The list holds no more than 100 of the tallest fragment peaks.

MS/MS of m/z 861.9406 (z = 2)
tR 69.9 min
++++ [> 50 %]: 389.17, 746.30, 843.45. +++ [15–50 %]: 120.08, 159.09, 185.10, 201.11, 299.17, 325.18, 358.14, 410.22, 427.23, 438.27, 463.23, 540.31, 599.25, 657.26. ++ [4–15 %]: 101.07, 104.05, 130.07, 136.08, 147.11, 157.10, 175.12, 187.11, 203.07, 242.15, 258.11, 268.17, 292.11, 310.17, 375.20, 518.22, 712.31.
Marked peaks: y3 292.11, y4 389.17, y5 518.22, y7 746.30, b3 299.17, b4 427.23, b5 540.31, a1 101.07, internal VQIP 438.27, internal PMEPSD 657.26, immonium M 104.05
Ranked matches:
1. QAVQIPVQIPMEPSDA | 90%
Calculated monoisotopic mass: 1721.8658 Da
Error: +0.5 ppm
Explained intensity: 43%
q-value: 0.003
Measured neutral mass: 1721.867 Da
Termini: one end was not made by the enzyme
Order not fixed by the main ion series: Q1-V3, P6-I9, P10-M11, S14-A16

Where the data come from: The sample originates from Acipenser baerii. Protease used: trypsin. Instrument used: Orbitrap Exploris 480.